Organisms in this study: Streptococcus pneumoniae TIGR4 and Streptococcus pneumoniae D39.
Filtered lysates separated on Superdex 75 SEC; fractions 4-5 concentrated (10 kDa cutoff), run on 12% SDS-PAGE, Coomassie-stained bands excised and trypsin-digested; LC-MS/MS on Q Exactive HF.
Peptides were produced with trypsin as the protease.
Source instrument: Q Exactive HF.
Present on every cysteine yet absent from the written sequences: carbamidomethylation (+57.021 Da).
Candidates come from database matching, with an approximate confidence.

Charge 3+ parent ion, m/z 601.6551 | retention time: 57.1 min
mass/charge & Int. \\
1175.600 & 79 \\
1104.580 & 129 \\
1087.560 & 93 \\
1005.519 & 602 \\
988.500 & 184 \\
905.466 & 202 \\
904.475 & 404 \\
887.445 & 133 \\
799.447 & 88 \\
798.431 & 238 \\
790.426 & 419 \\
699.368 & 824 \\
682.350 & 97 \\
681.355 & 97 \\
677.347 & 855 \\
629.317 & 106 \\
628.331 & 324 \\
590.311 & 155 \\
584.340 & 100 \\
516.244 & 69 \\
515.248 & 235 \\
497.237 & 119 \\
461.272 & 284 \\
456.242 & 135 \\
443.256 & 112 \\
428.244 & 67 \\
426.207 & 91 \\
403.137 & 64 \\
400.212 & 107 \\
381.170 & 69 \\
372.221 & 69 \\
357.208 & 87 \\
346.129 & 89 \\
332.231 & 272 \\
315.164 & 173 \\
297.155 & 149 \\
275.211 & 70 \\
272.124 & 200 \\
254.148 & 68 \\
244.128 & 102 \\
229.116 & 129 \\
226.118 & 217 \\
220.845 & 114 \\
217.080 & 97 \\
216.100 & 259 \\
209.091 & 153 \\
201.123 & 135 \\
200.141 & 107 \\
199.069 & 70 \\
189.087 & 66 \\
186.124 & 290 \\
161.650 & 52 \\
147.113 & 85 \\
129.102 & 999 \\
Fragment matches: {"129.102": "y1-H2O", "147.113": "y1", "186.124": "internal-KG", "189.087": "internal-SE-CO", "199.069": "internal-SE-H2O", "201.123": "internal-VT", "216.100": "internal-TN", "217.080": "internal-SE", "226.118": "b2-H2O", "229.116": "internal-DL", "244.128": "b2", "272.124": "internal-GVD", "275.211": "y2", "297.155": "internal-VTN-H2O", "315.164": "internal-VTN", "332.231": "y3", "400.212": "b4", "443.256": "y4-H2O", "461.272": "y4", "497.237": "b5-H2O", "515.248": "b5", "590.311": "y5", "628.331": "b6", "677.347": "y6", "681.355": "b7-H2O", "682.350": "b7-NH3", "699.368": "b7", "790.426": "y7", "798.431": "b8", "887.445": "y8-NH3", "904.475": "y8", "988.500": "y9-NH3", "1005.519": "y9", "1087.560": "y10-NH3", "1104.580": "y10"}
Putative IDs: {"DKGVDLAVTNLSEEGKK": "secure"}
Modifications: none | Formula: C76H131N21O29 | Calculated monoisotopic mass: 1801.9422 Da | Precursor mass error: +0.7 ppm | Explained intensity: 83% | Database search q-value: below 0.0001 | Protein's organism: Streptococcus pneumoniae | Residues the ladder does not order: D1-K2, G3-V4